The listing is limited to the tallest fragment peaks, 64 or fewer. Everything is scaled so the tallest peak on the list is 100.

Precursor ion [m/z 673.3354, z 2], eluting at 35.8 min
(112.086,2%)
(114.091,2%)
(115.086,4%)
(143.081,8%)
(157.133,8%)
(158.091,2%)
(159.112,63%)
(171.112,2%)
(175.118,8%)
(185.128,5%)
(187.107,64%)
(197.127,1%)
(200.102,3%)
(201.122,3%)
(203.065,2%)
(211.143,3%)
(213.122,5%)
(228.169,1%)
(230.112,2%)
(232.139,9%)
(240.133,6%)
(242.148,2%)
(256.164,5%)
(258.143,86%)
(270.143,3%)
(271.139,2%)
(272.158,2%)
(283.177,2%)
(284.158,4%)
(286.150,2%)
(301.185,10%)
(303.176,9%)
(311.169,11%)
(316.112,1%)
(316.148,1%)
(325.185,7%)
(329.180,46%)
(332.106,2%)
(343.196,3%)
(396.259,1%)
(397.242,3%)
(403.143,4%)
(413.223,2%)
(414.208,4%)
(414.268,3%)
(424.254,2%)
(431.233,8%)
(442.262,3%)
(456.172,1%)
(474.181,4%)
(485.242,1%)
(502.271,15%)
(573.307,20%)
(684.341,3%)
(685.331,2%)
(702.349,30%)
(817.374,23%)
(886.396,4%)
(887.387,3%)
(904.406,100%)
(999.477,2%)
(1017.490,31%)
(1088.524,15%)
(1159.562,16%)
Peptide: SVAAISDEAAQAGR (confidence 99%)
Modifications: none | Molecular formula: C54H92N18O22 | Calculated mass: 1344.6634 Da | Matched intensity: 94% | Backbone bonds with an ion: 12 of 13 | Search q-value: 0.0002 | Source protein: Sulfatase-modifying factor enzyme-like domain-containing protein (NITMOv2_0132, A0A0K2G7I8) | Protein's organism: Nitrospira moscoviensis | Precursor neutral mass: 1344.656 Da | Order not shown by the fragments: S1-V2
Assignments:
(112.086,2%) [imm. R-NH3]
(114.091,2%) [?]
(115.086,4%) [internal-AA-CO]
(143.081,8%) [internal-AA]
(157.133,8%) [internal-AI-CO]
(158.091,2%) [y1-NH3]
(159.112,63%) [a2]
(171.112,2%) [internal-VA]
(175.118,8%) [y1]
(185.128,5%) [internal-AI]
(187.107,64%) [b2]
(197.127,1%) [?]
(200.102,3%) [internal-AQ]
(201.122,3%) [internal-IS]
(203.065,2%) [internal-SD]
(211.143,3%) [?]
(213.122,5%) [?]
(228.169,1%) [?]
(230.112,2%) [?]
(232.139,9%) [y2]
(240.133,6%) [b3-H2O]
(242.148,2%) [internal-VAA]
(256.164,5%) [internal-AAI]
(258.143,86%) [b3]
(270.143,3%) [?]
(271.139,2%) [internal-AAQ]
(272.158,2%) [internal-AIS]
(283.177,2%) [?]
(284.158,4%) [?]
(286.150,2%) [y3-NH3]
(301.185,10%) [a4]
(303.176,9%) [y3]
(311.169,11%) [b4-H2O]
(316.112,1%) [internal-DEA]
(316.148,1%) [internal-ISD]
(325.185,7%) [?]
(329.180,46%) [b4]
(332.106,2%) [internal-SDE]
(343.196,3%) [internal-AAIS]
(396.259,1%) [?]
(397.242,3%) [?]
(403.143,4%) [internal-SDEA]
(413.223,2%) [y4-H2O]
(414.208,4%) [y4-NH3]
(414.268,3%) [a5]
(424.254,2%) [b5-H2O]
(431.233,8%) [y4]
(442.262,3%) [b5]
(456.172,1%) [?]
(474.181,4%) [?]
(485.242,1%) [y5-NH3]
(502.271,15%) [y5]
(573.307,20%) [y6]
(684.341,3%) [y7-H2O]
(685.331,2%) [?]
(702.349,30%) [y7]
(817.374,23%) [y8]
(886.396,4%) [y9-H2O]
(887.387,3%) [y9-NH3]
(904.406,100%) [y9]
(999.477,2%) [y10-H2O]
(1017.490,31%) [y10]
(1088.524,15%) [y11]
(1159.562,16%) [y12]

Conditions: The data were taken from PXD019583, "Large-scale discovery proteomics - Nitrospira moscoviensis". Sample source (organism): Nitrospira moscoviensis. Recorded for this sample: run type: fraction series; strain: M-1; genome: NZ_CP011801.1; material: cells; medium: NOB mineral salts medium with nitrite; setting: membrane bioreactor, steady state; extract: soluble protein fraction, high pH reversed-phase fractionated; fraction: high pH fraction 2. The peptides result from digestion with trypsin. For these measurements the instrument was Q Exactive.